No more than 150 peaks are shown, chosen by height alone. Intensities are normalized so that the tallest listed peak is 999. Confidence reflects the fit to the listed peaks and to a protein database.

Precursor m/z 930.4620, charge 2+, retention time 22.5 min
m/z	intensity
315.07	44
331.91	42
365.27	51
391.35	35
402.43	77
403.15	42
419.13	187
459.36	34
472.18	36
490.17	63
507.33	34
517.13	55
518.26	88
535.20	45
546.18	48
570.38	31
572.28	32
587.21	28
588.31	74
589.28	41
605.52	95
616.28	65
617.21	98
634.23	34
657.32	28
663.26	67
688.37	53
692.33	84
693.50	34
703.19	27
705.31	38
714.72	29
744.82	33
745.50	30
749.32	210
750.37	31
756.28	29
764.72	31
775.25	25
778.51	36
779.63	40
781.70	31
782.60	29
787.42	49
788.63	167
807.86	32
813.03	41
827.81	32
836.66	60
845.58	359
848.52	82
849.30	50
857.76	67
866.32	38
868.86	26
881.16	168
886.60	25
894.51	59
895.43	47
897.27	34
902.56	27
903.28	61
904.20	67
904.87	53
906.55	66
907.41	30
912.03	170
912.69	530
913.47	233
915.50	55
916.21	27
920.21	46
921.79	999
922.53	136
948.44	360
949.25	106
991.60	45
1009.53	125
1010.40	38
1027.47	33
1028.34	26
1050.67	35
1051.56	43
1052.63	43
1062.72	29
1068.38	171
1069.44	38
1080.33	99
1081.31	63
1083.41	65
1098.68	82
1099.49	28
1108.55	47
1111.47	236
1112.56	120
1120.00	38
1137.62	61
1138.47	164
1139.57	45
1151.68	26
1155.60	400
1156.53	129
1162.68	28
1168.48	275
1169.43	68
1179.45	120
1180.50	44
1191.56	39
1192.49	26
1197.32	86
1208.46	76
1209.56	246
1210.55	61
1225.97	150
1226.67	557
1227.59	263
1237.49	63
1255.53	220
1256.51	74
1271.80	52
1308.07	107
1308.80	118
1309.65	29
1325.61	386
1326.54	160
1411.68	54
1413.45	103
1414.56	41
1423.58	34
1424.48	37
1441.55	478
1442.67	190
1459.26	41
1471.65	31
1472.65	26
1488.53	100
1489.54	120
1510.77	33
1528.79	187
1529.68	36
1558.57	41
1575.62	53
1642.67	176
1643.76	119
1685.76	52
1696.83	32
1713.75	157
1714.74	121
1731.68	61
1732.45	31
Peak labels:
315.07 y3-NH3
419.13 y4
517.13 b5-H2O
518.26 b5-NH3
535.20 b5
587.21 y5-H2O
616.28 b6-H2O
617.21 b6-NH3
634.23 b6
692.33 y6
693.50 y6 isotope
705.31 b7
749.32 y7
750.37 y7 isotope
775.25 b8-NH3
788.63 y14^2
845.58 y15^2
881.16 y16^2
921.79 parent-H2O^2
948.44 b9
949.25 b9 isotope
1068.38 y9
1069.44 y9 isotope
1111.47 b10
1112.56 b10 isotope
1138.47 y10-NH3
1139.57 y10-NH3 isotope
1155.60 y10
1156.53 y10 isotope
1168.48 b11
1169.43 b11 isotope
1209.56 y11-NH3
1210.55 y11-NH3 isotope
1226.67 y11
1227.59 y11 isotope
1237.49 b12-H2O
1255.53 b12
1256.51 b12 isotope
1325.61 y12
1326.54 y12 isotope
1423.58 b13-H2O
1441.55 b13
1442.67 b13 isotope
1471.65 y13-NH3
1472.65 y13-NH3 isotope
1488.53 y13
1528.79 b14
1529.68 b14 isotope
1575.62 y14
1642.67 b15
1643.76 b15 isotope
1685.76 a16
1713.75 b16
1714.74 b16 isotope
Interpretation: VANSYVASRYGSWSNAK [firm]
Mods: none; Monoisotopic mass: 1858.8962 Da; Precursor error: +7.1 ppm; Backbone bonds with an ion: 16 of 16; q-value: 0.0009; From protein: Extracellular transglycosylase (lp_0304, F9UTQ8); Position in protein: 187-203

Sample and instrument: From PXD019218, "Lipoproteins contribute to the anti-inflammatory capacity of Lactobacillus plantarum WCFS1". The specimen is from Lactiplantibacillus plantarum WCFS1. Experimental condition: strain: WCFS1; material: culture supernatant proteins; medium: chemically defined medium; extract: TCA precipitation, SDS-PAGE gel slices; genotype: lgt deletion mutant; fraction: gel slice 5. Protein cleavage by trypsin. The instrument in this experiment was LTQ Orbitrap; ions were fragmented by CID. Low-resolution MS/MS; allow 0.5 m/z on fragment masses.